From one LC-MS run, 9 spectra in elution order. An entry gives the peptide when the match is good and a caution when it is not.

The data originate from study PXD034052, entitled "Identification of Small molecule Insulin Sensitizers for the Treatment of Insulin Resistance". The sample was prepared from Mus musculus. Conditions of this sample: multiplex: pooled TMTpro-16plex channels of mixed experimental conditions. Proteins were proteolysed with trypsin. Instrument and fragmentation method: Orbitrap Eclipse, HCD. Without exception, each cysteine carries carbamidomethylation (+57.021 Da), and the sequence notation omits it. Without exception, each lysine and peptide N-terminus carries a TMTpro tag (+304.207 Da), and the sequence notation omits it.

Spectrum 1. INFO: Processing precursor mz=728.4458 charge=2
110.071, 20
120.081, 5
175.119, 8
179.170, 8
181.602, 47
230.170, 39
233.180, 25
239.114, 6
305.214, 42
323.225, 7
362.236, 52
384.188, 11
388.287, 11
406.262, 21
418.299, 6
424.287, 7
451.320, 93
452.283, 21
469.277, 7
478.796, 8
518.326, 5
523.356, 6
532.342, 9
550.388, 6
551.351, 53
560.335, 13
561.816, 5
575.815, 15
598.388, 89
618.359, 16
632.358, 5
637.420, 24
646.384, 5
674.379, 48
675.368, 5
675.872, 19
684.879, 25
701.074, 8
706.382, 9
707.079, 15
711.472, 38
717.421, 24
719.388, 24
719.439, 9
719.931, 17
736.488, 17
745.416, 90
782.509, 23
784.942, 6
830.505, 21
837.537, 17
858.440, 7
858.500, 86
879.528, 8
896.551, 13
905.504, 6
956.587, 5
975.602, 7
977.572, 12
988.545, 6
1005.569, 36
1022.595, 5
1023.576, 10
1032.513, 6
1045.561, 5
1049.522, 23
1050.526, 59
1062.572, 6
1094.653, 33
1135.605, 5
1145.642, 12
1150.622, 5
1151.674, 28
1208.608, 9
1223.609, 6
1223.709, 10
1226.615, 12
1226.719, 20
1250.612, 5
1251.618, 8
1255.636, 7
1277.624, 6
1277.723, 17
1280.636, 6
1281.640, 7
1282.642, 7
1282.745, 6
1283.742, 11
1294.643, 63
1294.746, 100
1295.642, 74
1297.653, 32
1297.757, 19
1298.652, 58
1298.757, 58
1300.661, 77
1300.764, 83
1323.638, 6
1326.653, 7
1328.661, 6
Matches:
#1 GPTNAIFK	secure
Explained peaks: y1 (451.320), y2 (598.388), y3 (711.472), y4 (782.509), y5 (896.551), y7 (1094.653), b1 (362.236), b3 (560.335), b4 (674.379), b5 (745.416), b6 (858.500), b7 (1005.569), y5-NH3 (879.528), b7-NH3 (988.545), a3 (532.342), a4 (646.384), a5 (717.421), a6 (830.505), a7 (977.572), parent-H2O²⁺ (719.439), parent-NH3²⁺ (719.931), int. PTNA (384.188), immonium F (120.081), intact tag (305.214)

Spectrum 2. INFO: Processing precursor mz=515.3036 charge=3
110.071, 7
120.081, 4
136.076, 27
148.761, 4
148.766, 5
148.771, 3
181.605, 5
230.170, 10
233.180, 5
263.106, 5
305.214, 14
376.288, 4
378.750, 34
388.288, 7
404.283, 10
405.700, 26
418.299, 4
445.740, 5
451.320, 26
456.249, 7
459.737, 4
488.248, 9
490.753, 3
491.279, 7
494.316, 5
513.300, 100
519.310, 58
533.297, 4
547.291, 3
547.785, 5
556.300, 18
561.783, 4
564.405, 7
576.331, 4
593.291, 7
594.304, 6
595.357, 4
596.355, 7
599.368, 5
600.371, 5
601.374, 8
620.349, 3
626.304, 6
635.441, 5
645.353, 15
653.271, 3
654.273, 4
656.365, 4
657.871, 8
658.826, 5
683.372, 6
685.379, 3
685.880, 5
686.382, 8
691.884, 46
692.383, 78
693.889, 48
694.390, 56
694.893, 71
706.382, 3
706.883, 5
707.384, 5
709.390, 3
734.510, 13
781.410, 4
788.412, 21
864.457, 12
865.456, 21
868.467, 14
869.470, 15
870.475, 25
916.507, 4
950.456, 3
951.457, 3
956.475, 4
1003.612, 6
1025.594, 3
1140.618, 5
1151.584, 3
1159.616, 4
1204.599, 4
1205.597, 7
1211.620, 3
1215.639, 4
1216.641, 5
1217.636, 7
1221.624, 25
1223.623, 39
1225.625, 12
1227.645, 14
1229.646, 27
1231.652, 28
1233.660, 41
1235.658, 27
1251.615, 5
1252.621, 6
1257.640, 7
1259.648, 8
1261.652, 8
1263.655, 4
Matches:
#1 VDGPDVALK plus a sodium ion in place of a proton (+21.982 Da), site not determined	probable
Explained peaks: y1 (451.320), y2 (564.405), y3 (635.441), y4 (734.510), y7 (1025.594), y7²⁺ (513.300), y8 (1140.618), b1 (404.283), b2 (519.310), b3 (576.331), a1 (376.288), intact tag (305.214)

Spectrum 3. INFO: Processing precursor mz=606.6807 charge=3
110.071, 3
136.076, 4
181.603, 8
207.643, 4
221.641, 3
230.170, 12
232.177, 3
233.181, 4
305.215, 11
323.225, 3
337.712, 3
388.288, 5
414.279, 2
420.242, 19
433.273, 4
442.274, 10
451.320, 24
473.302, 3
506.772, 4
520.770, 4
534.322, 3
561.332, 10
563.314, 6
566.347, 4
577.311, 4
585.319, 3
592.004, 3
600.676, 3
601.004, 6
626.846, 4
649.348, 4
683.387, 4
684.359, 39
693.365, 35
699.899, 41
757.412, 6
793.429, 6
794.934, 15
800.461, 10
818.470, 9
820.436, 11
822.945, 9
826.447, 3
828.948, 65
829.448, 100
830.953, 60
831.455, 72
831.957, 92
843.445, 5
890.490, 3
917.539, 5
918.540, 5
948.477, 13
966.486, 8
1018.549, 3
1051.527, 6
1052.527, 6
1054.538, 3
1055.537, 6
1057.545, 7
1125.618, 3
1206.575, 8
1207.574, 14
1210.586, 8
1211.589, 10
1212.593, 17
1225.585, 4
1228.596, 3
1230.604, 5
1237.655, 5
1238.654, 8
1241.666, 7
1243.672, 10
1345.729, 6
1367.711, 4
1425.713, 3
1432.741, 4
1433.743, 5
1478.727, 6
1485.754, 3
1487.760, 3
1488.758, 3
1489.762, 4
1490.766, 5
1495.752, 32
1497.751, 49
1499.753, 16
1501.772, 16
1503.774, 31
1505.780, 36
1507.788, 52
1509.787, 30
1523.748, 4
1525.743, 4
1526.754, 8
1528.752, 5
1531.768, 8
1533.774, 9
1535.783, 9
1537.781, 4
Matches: unassigned

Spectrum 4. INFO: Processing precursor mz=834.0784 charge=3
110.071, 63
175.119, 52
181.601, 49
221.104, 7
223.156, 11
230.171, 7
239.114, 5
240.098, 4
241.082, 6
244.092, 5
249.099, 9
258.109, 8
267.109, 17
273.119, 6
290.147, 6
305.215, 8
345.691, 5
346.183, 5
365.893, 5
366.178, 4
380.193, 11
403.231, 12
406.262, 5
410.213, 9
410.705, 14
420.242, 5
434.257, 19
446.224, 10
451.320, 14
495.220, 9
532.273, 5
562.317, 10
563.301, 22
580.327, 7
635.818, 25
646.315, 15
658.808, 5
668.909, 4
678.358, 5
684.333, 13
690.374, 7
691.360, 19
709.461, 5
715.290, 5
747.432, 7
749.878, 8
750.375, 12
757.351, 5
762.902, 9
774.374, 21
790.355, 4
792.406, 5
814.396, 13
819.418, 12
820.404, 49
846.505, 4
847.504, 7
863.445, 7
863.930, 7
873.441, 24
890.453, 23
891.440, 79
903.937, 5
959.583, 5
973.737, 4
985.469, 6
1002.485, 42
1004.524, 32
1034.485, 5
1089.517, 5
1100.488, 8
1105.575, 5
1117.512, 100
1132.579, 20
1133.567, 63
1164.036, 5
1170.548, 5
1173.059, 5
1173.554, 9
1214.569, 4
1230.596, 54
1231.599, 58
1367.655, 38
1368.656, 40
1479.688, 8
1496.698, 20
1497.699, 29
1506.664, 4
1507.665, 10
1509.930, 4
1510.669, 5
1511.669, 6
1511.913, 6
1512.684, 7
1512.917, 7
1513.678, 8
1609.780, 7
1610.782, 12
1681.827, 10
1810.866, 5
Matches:
#1 EQ(+0.98)QEAIEHIDEVQNEIDR	favoured
#2 EQQ(+0.98)EAIEHIDEVQNEIDR	outside chance
Explained peaks (first sequence): y1 (175.119), y2 (290.147), y3 (403.231), y4 (532.273), y5 (646.315), y6 (774.374), y7 (873.441), y8 (1002.485), y9 (1117.512), y10 (1230.596), y11 (1367.655), y11²⁺ (684.333), y12 (1496.698), y13 (1609.780), b1 (434.257), b2 (563.301), b3 (691.360), b4 (820.404), b5 (891.440), b6 (1004.524), b7 (1133.567), b8²⁺ (635.818), b10²⁺ (749.878), b11²⁺ (814.396), b12²⁺ (863.930), y2-NH3 (273.119), y6-NH3 (757.351), y8-NH3 (985.469), y9-NH3 (1100.488), y12-NH3 (1479.688), a1 (406.262), a4 (792.406), a5 (863.445), a7 (1105.575), int. EH-CO (239.114), int. NE (244.092), int. EH-H2O (249.099), int. Q(+0.98)Q (258.109), int. EH (267.109), int. HID (366.178), int. IEH (380.193), int. EHID (495.220), immonium H (110.071), intact tag (305.215), b10²⁺ iso1 (750.375), y10 iso1 (1231.599), y11 iso1 (1368.656), y12 iso1 (1497.699), y13 iso1 (1610.782)

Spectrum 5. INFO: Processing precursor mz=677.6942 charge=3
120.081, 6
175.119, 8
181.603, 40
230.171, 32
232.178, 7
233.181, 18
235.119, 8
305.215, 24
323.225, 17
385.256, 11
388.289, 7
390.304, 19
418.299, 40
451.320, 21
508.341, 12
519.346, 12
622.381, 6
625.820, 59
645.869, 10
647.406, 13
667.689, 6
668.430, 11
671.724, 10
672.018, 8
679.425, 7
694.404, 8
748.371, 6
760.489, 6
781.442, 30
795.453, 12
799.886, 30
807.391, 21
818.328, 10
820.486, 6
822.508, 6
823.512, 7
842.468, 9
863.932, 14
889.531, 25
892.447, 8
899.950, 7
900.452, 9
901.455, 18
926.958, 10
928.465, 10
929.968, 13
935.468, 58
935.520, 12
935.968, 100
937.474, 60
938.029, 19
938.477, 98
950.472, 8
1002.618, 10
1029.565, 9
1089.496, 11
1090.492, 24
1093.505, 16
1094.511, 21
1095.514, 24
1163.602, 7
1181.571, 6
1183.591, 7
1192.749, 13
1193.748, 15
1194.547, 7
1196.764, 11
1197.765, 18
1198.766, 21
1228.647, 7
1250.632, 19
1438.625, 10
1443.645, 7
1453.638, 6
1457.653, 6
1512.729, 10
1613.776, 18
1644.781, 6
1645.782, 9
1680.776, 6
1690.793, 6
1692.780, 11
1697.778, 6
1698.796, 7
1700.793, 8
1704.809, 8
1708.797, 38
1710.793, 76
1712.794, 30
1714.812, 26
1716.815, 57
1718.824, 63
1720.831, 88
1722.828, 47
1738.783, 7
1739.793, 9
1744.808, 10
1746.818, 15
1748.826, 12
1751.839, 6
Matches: unassigned

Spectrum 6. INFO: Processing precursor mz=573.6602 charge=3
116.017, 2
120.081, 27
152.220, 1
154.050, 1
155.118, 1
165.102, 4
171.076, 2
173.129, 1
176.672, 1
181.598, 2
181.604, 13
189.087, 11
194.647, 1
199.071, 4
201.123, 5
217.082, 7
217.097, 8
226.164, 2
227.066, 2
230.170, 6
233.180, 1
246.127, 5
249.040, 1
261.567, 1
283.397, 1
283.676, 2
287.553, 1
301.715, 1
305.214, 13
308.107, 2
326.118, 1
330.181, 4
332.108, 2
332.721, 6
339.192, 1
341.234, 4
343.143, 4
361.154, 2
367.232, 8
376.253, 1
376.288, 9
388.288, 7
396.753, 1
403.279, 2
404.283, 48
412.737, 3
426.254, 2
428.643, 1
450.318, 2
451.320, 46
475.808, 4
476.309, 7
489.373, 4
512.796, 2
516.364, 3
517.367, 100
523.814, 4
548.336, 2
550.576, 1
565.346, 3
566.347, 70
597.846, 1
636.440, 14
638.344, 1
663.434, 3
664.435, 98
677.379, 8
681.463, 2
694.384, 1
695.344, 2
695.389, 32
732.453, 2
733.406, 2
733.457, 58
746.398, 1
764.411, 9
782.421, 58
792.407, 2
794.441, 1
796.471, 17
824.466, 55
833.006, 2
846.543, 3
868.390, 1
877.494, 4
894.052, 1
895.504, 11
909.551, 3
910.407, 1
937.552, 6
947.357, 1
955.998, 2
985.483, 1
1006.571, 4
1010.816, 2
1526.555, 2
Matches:
#1 VLFCLSEDK	secure
Explained peaks: y1 (451.320), y1²⁺ (226.164), y2 (566.347), y2²⁺ (283.676), y3 (695.389), y4 (782.421), y5 (895.504), b1 (404.283), b2 (517.367), b3 (664.435), b4 (824.466), b5 (937.552), y2-H2O (548.336), y3-H2O (677.379), y3-H2O²⁺ (339.192), y4-H2O (764.411), y5-H2O (877.494), b6-H2O (1006.571), a1 (376.288), a2 (489.373), a3 (636.440), a4 (796.471), a5 (909.551), int. LS-CO (173.129), int. SE-CO (189.087), int. SE-H2O (199.071), int. LS (201.123), int. SE (217.082), int. FC (308.107), int. SED (332.108), int. CLS-H2O (343.143), int. CLS (361.154), immonium F (120.081), intact tag (305.214)

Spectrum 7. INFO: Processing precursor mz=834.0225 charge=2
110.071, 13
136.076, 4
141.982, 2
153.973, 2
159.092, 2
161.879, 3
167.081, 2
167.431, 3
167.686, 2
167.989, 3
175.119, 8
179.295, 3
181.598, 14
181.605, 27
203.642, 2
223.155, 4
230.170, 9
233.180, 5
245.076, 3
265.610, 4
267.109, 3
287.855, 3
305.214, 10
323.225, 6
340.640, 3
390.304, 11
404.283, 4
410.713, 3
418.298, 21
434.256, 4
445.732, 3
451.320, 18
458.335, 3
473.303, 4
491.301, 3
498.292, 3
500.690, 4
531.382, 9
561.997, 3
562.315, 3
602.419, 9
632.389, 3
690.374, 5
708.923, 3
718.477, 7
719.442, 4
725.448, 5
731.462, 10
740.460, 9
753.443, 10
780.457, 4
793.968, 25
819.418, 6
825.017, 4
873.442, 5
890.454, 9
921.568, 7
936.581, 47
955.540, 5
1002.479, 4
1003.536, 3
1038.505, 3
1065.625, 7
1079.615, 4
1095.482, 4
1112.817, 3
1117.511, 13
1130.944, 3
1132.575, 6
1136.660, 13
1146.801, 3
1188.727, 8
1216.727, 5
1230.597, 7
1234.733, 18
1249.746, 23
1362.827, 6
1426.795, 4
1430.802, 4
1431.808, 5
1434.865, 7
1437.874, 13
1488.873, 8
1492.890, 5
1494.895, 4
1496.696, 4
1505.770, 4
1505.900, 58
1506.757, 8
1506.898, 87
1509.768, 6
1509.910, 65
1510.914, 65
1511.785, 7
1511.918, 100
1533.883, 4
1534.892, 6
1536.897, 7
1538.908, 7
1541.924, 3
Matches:
#1 LLAEPVPGIK + a sodium ion in place of a proton (+21.982 Da) (site open)	uncertain
Explained peaks: y1 (451.320), y4 (718.477), y7 (1065.625), y8 (1136.660), y9 (1249.746), b1 (418.298), b2 (531.382), b3 (602.419), b4 (753.443), b9 (1216.727), a1 (390.304), a4 (725.448), a9 (1188.727), parent-H2O²⁺ (825.017), intact tag (305.214)

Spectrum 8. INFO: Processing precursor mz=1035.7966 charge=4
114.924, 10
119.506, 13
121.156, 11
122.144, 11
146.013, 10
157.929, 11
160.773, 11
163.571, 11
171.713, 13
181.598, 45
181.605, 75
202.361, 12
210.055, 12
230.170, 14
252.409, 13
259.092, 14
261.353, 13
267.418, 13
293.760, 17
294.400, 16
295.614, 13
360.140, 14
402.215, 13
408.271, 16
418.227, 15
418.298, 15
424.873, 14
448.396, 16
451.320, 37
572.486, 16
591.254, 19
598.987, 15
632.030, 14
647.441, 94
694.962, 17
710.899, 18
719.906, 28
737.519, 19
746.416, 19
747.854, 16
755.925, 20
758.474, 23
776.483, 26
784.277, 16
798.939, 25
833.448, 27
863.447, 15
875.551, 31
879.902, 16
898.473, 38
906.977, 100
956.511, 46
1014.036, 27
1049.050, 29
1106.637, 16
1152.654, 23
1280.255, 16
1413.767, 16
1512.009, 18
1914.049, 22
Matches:
#1 KPTTDEGTASSEVNATEEMSTLVNYVEPVK selected as M+1	probable
Explained peaks: y1 (451.320), y3 (647.441), y4 (776.483), y5 (875.551), y7 (1152.654), b1 (737.519), b8²⁺ (719.906), b10²⁺ (798.939), b12²⁺ (906.977), b13²⁺ (956.511), b15²⁺ (1049.050), y4-H2O (758.474), b8-H2O²⁺ (710.899), b9-H2O²⁺ (746.416), b11-H2O²⁺ (833.448), int. EE (259.092), int. TEE (360.140)

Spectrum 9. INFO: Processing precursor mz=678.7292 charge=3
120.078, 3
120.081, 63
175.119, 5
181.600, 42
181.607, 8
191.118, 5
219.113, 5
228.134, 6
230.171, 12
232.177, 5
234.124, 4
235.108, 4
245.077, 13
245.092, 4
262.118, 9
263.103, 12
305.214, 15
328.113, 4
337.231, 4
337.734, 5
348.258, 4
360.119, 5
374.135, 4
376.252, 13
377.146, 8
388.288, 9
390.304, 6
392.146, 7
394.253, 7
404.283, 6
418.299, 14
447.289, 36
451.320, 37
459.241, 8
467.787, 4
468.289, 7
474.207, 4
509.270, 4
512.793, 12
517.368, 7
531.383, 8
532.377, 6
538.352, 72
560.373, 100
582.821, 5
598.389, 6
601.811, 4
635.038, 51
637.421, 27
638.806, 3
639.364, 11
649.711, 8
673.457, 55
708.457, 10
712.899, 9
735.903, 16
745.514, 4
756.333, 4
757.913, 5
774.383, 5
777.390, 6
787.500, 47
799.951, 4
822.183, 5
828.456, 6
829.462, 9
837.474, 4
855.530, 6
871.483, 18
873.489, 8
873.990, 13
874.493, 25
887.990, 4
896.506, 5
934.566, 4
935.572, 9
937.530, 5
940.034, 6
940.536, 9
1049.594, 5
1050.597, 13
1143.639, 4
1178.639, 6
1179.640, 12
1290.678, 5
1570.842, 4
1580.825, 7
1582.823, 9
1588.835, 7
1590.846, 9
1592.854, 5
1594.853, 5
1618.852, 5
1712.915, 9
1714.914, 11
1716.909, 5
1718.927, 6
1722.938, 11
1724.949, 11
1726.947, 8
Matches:
#1 AALLNFDEFAVSK selected as M+1	probable
Explained peaks: y1 (451.320), y2 (538.352), y3 (637.421), y4 (708.457), y5 (855.530), y12²⁺ (829.462), b1 (376.252), b2 (447.289), b3 (560.373), b4 (673.457), b5 (787.500), b6 (934.566), b7 (1049.594), b8 (1178.639), a1 (348.258), a3 (532.377), int. FA-CO (191.118), int. FA (219.113), int. LN (228.134), int. NF-CO (234.124), int. FD-CO (235.108), int. DE (245.077), int. NF (262.118), int. FD (263.103), int. FDE-H2O (374.135), int. NFD (377.146), int. FDE (392.146), immonium F (120.081), intact tag (305.214), b6 iso1 (935.572), b7 iso1 (1050.597), b8 iso1 (1179.640)